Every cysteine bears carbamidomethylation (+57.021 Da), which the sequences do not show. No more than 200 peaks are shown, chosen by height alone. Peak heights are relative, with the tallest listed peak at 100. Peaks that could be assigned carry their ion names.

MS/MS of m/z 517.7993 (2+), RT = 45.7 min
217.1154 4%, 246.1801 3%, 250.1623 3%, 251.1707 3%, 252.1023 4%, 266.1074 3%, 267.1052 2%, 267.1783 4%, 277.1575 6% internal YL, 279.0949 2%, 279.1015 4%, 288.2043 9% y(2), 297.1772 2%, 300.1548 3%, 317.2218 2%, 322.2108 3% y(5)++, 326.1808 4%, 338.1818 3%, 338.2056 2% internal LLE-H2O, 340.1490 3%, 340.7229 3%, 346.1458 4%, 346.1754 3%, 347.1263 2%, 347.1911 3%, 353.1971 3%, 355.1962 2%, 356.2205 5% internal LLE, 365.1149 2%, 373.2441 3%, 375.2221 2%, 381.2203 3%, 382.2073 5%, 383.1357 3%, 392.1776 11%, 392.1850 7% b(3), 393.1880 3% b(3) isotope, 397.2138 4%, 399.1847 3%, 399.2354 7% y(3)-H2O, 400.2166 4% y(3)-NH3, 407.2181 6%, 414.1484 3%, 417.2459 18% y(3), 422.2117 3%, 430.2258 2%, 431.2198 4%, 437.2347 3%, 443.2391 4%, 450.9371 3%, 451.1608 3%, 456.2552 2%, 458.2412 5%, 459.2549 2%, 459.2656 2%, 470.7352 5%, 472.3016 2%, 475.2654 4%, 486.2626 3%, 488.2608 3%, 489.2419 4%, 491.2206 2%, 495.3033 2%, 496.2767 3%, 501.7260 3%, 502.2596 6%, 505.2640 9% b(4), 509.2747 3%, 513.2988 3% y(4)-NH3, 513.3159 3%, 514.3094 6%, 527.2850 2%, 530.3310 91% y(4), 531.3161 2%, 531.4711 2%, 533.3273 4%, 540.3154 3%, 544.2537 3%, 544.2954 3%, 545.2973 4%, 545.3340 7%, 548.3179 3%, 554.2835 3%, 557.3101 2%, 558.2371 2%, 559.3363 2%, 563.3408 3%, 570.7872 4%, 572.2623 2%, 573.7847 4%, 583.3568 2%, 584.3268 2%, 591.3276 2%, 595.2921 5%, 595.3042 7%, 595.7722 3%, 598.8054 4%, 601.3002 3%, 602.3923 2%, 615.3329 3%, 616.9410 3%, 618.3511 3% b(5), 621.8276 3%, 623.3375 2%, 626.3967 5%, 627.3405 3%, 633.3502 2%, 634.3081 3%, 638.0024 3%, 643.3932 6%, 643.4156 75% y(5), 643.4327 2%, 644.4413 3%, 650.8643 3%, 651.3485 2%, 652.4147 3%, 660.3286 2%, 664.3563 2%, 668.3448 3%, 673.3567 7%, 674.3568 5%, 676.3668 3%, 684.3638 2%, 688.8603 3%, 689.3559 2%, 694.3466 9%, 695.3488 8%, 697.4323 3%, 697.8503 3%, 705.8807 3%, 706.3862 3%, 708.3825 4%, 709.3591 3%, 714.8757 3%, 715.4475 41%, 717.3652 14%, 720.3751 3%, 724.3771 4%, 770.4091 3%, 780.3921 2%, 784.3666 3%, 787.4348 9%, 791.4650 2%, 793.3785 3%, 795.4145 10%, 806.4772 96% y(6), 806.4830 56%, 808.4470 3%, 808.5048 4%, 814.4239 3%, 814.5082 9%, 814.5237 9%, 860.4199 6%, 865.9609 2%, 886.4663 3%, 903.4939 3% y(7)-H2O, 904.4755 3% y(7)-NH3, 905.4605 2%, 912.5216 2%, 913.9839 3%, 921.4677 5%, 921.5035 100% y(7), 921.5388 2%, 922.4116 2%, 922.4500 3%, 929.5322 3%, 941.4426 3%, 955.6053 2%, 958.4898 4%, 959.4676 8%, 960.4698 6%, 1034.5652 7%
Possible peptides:
1) IDYLLEIR (confidence 99%)
Modified residues: none; Molecular formula: C48H79N11O14; Calculated mass: 1033.5808 Da; Precursor error: +3.1 ppm; Bonds covered: 6 of 7; Precursor neutral mass: 1033.584 Da

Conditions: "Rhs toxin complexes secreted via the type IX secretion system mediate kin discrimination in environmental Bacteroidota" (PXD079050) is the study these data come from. Biological source: Chryseobacterium nematophagum. The sample: material: culture supernatant (secreted proteins); time: overnight culture; extract: TCA precipitation. For digestion, trypsin was used. Instrument: timsTOF HT.